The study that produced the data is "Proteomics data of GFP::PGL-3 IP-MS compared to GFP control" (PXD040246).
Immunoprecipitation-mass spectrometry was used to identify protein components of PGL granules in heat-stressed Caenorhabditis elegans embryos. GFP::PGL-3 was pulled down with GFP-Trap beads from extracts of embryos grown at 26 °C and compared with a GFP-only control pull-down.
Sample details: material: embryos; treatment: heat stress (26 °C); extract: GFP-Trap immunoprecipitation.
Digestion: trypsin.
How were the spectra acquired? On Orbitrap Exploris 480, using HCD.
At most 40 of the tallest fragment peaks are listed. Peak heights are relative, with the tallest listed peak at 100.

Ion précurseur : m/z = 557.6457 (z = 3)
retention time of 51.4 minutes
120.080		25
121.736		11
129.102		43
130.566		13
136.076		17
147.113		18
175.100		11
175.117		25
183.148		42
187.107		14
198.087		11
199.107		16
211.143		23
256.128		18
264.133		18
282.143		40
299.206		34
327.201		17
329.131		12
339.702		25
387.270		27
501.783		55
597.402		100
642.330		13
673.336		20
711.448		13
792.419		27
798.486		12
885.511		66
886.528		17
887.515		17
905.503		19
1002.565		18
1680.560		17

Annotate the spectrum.
y1: 175.117
b2: 187.107
y5^2+: 299.206
int(VNL): 327.201
b3-H2O: 329.131
y3: 387.270
y5: 597.402
b6: 673.336
y6: 711.448
y7: 798.486
y8: 885.511

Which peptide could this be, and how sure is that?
{"VSC(cam)VNLLSSNPIIVR": "secure, 99%"}

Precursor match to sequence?
The deviation from the calculated m/z of 557.6468 is -1.9 ppm.